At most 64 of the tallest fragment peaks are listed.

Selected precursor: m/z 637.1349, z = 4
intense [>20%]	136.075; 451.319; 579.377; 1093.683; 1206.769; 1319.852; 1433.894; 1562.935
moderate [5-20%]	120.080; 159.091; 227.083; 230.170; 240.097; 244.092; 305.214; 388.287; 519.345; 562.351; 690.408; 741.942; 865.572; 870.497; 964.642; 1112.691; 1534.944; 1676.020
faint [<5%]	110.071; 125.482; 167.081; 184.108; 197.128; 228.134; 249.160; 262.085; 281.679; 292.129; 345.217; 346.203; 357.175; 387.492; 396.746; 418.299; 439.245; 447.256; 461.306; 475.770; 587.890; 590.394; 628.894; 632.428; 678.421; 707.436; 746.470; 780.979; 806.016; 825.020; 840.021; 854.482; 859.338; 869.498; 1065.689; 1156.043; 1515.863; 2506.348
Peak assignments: y1+ +K[+304.2071] = 451.32; y2+ +Q = 579.38; y3+ +Q = 707.44; y4+ +Y = 870.50; b2+ +[+304.2071]-QK[+304.2071] = 865.57; b3+ +V = 964.64; b4+ +E = 1093.68; b5+ +I = 1206.77; b6+ +L = 1319.85; b7+ +N = 1433.89; b8+ +E = 1562.94; b9+ +L = 1676.02; y2-NH3+ = 562.35; y2-NH3++ = 281.68; y3-NH3+ = 690.41; a4+ = 1065.69; a8+ = 1534.94; LN internal = 228.13; NE internal = 244.09; YQ internal = 292.13; LNE internal = 357.18; imm Y = 136.08; cleaved tag = 305.21
Match: [+304.2071]-QK[+304.2071]VEILNELYQQK[+304.2071] (secure)
Elemental formula: C97[13C]21H196N22[15N]6O32
Monoisotopic mass: 2544.5097 Da
Precursor error: +0.3 ppm
Intensity explained: 81%
Bond coverage: 11 of 12
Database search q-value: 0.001
Organism: Rattus norvegicus
Residues the ladder does not order: Q1-K2

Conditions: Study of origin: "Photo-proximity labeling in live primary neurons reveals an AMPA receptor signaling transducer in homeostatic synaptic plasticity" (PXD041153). The analysed material came from Rattus norvegicus. Sample conditions: material: primary neurons. Proteolytic enzyme: trypsin. Analysis was carried out on Orbitrap Exploris 480. Fragment peaks have been charge-reduced to 1+ wherever their charge could be determined.